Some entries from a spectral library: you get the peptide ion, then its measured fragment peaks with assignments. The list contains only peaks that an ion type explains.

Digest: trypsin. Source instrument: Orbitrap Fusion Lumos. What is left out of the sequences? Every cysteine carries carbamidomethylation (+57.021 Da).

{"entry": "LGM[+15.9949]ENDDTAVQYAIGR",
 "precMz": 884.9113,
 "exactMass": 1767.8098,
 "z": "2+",
 "data": {"112.09": [15, "R-NH3 immonium"],"136.08": [21, "Y immonium"],"158.09": [52, "y1-NH3"],"171.11": [128, "b2"],"175.12": [180, "y1"],"205.06": [104, "internal-GM[+15.9949]"],"215.11": [94, "y2-NH3"],"228.14": [31, "internal-VQ"],"230.08": [29, "internal-ND"],"232.14": [701, "y2"],"249.09": [56, "internal-M[+15.9949]E-CO"],"254.15": [104, "b3-CH4SO"],"259.07": [56, "internal-M[+15.9949]E-H2O"],"277.08": [130, "internal-M[+15.9949]E"],"299.17": [35, "internal-AVQ"],"318.15": [212, "b3"],"334.11": [115, "internal-GM[+15.9949]E"],"345.10": [24, "internal-NDD"],"345.22": [291, "y3"],"363.17": [56, "internal-QYA"],"383.19": [51, "b4-CH4SO"],"391.13": [53, "internal-M[+15.9949]EN"],"399.24": [33, "y4-NH3"],"416.26": [627, "y4"],"419.20": [36, "a4"],"447.19": [82, "b4"],"448.15": [48, "internal-GM[+15.9949]EN"],"497.24": [58, "b5-CH4SO"],"506.15": [28, "internal-M[+15.9949]END"],"544.21": [49, "b5-NH3"],"561.24": [33, "b5"],"579.32": [621, "y5"],"659.23": [77, "b6-NH3"],"676.26": [42, "b6"],"690.36": [173, "y6-NH3"],"707.38": [1000, "y6"],"806.45": [724, "y7"],"828.33": [30, "b8-CH4SO"],"877.49": [792, "y8"],"978.54": [858, "y9"],"1075.55": [60, "y10-H2O"],"1093.56": [750, "y10"],"1208.59": [667, "y11"],"1305.60": [137, "y12-NH3"],"1322.63": [665, "y12"],"1433.66": [81, "y13-H2O"],"1434.65": [95, "y13-NH3"],"1451.67": [455, "y13"]}}
ID confidence: almost certain, 99%

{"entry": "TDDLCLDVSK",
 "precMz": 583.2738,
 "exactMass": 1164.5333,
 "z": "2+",
 "data": {"129.10": [88, "y1-H2O"],"130.09": [49, "y1-NH3"],"133.04": [89, "C(cam) immonium"],"147.11": [116, "y1"],"187.11": [20, "internal-VS"],"189.09": [428, "a2"],"199.07": [48, "b2-H2O"],"201.12": [139, "internal-DL-CO"],"203.07": [12, "internal-DD-CO"],"215.10": [15, "internal-DV"],"216.13": [66, "y2-H2O"],"217.08": [557, "b2"],"229.12": [42, "internal-DL"],"231.06": [52, "internal-DD"],"234.14": [356, "y2"],"246.13": [65, "internal-LC-CO"],"274.12": [155, "internal-LC"],"302.14": [19, "internal-DVS"],"314.10": [160, "b3-H2O"],"315.20": [18, "y3-H2O"],"328.18": [15, "internal-LDV"],"332.11": [920, "b3"],"333.21": [287, "y3"],"344.14": [29, "internal-DDL"],"389.15": [615, "internal-DLC"],"415.22": [20, "internal-LDVS"],"417.20": [69, "a4"],"427.18": [25, "b4-H2O"],"445.19": [59, "b4"],"448.24": [360, "y4"],"488.22": [106, "internal-CLDV"],"502.23": [103, "internal-DLCL"],"504.17": [33, "internal-DDLC"],"543.31": [26, "y5-H2O"],"561.32": [396, "y5"],"574.27": [14, "prec-H2O++"],"605.22": [29, "b5"],"703.34": [33, "y6-H2O"],"704.33": [59, "y6-NH3"],"721.35": [1000, "y6"],"816.43": [11, "y7-H2O"],"833.33": [12, "b7"],"834.44": [415, "y7"],"931.45": [50, "y8-H2O"],"949.46": [760, "y8"],"1046.48": [40, "y9-H2O"],"1064.49": [256, "y9"]}}
ID confidence: almost certain, 99%

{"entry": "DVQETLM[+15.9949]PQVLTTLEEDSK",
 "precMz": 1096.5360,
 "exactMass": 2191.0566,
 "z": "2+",
 "data": {"101.07": [88, "Q immonium"],"129.10": [35, "y1-H2O"],"147.11": [39, "y1"],"185.16": [51, "internal-VL-CO"],"187.11": [154, "a2"],"213.16": [49, "internal-VL"],"215.10": [145, "b2"],"226.12": [187, "internal-PQ"],"228.13": [67, "internal-VQ"],"234.14": [117, "y2"],"243.13": [58, "internal-LE"],"258.11": [185, "internal-QE"],"325.19": [181, "internal-PQV"],"341.14": [160, "internal-QET-H2O"],"343.16": [197, "b3"],"349.17": [70, "y3"],"359.15": [43, "internal-QET"],"438.27": [102, "internal-PQVL"],"460.21": [41, "y4-H2O"],"472.21": [186, "b4"],"478.22": [106, "y4"],"545.25": [34, "a5"],"555.24": [265, "b5-H2O"],"573.25": [154, "b5"],"589.25": [42, "y5-H2O"],"607.26": [159, "y5"],"668.32": [239, "b6-H2O"],"686.33": [59, "b6"],"720.35": [96, "y6"],"803.37": [48, "y7-H2O"],"821.39": [156, "y7"],"833.36": [46, "b7"],"922.44": [333, "y8"],"1035.52": [297, "y9"],"1134.58": [97, "y10"],"1341.71": [40, "y12-H2O"],"1342.68": [54, "y12-NH3"],"1359.69": [1000, "y12"],"1506.73": [45, "y13"]}}
ID confidence: almost certain, 99%

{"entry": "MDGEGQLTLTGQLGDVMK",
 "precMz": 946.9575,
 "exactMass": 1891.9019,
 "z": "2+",
 "data": {"101.07": [51, "Q immonium"],"102.05": [53, "E immonium"],"104.05": [127, "M immonium"],"129.10": [138, "y1-H2O"],"130.09": [87, "y1-NH3"],"147.11": [181, "y1"],"159.08": [47, "internal-TG"],"169.06": [60, "internal-GE-H2O"],"173.06": [57, "internal-DG"],"186.09": [208, "internal-GQ"],"187.07": [230, "internal-GE"],"187.14": [41, "internal-LT-CO"],"197.13": [57, "internal-LT-H2O"],"215.10": [84, "internal-DV"],"215.14": [85, "internal-LT"],"219.08": [53, "a2"],"244.09": [108, "internal-GEG"],"247.07": [269, "b2"],"272.12": [82, "internal-GDV"],"278.15": [239, "y2"],"287.13": [150, "internal-TGQ"],"297.12": [79, "internal-EGQ-H2O"],"299.17": [99, "internal-GQL"],"302.10": [177, "internal-DGE"],"304.10": [303, "b3"],"315.13": [70, "internal-EGQ"],"359.12": [109, "internal-DGEG"],"372.15": [70, "internal-GEGQ"],"377.22": [246, "y3"],"400.22": [104, "internal-GQLT"],"405.14": [100, "a4"],"415.13": [123, "b4-H2O"],"433.14": [153, "b4"],"472.15": [44, "b5-H2O"],"492.25": [122, "y4"],"549.27": [498, "y5"],"601.19": [41, "b6-NH3"],"618.22": [115, "b6"],"662.35": [421, "y6"],"713.29": [100, "b7-H2O"],"790.41": [52, "y7"],"814.35": [63, "b8-H2O"],"847.43": [668, "y8"],"1061.56": [583, "y10"],"1144.60": [52, "y11-H2O"],"1162.61": [1000, "y11"],"1275.70": [472, "y12"],"1386.72": [56, "y13-NH3"],"1403.75": [48, "y13"],"1460.78": [188, "y14"]}}
ID confidence: almost certain, 99%